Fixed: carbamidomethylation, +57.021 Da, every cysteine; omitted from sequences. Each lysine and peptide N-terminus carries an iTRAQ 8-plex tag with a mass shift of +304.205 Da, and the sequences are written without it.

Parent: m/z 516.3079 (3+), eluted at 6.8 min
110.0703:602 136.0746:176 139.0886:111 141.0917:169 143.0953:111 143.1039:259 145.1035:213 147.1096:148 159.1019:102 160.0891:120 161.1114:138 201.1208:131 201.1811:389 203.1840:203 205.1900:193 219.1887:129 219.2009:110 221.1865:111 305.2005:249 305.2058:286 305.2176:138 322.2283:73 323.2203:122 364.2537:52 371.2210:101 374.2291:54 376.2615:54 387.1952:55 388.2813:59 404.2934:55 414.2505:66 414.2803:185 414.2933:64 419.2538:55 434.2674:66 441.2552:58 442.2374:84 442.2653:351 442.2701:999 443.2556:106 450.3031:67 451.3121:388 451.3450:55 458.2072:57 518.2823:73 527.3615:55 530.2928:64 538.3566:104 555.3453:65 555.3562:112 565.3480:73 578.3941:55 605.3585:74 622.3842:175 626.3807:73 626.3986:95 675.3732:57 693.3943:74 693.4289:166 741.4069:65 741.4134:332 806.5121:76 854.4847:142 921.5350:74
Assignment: HIAN(+0.98)IAGNK [leaning, 65%] or HIAN(+0.98)LAGNK [doubtful, 30%]
Ions assigned for the leading candidate:
Imm-H	110.0703
a(1)+	414.2803
b(1)+	442.2701
y(1)+	451.3121
a(2)+	527.3615
b(2)+	555.3562
y(3)-NH3+	605.3585
y(3)+	622.3842
b(3)+	626.3986
y(4)+	693.4289
b(4)+	741.4134
y(5)+	806.5121
y(6)+	921.5350

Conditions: Source organism: Arachis hypogaea. The sample: run type: fraction series; material: shell; extract: high-pH reversed-phase peptide fraction; itraq channels: mixed treatment conditions. Digestion was done with trypsin. Recorded on TripleTOF 5600.